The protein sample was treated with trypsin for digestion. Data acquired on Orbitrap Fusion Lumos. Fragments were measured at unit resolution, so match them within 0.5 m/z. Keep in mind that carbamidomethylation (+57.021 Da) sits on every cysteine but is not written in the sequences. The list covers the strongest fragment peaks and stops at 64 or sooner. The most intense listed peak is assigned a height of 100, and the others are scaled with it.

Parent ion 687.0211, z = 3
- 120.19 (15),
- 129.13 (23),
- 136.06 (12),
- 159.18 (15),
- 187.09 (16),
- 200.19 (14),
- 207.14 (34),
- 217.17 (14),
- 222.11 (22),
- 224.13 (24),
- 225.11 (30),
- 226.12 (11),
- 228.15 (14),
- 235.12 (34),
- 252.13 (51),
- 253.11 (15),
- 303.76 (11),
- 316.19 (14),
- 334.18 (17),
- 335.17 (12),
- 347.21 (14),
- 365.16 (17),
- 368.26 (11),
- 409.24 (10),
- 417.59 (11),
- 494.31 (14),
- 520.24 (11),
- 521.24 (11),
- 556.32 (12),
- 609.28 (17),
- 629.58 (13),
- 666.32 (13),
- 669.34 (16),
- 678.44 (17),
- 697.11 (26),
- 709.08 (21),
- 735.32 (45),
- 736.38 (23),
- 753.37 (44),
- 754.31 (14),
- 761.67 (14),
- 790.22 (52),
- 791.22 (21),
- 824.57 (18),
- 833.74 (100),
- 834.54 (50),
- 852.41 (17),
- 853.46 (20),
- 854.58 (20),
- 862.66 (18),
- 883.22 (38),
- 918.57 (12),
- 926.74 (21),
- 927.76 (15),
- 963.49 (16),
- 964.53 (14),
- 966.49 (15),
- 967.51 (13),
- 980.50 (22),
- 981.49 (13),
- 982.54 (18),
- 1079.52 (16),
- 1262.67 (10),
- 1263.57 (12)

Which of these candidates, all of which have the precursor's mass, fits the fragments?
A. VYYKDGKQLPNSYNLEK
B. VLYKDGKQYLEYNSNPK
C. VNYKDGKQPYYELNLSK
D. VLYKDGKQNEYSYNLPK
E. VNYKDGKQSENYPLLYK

Option A, VYYKDGKQLPNSYNLEK. Matched b and y ions per candidate: 10 for A, 4 for B, 4 for C, 4 for D and 4 for E.

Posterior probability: 99%
Identified fragments: 252.13 (y4^2+), 666.32 (y5), 753.37 (y6), 980.50 (y16^2+), 669.34 (b5), 854.58 (b7), 982.54 (b8), 129.13 (y1-H2O), 235.12 (a2), 136.06 (Imm-Y), 754.31 (y6 iso1)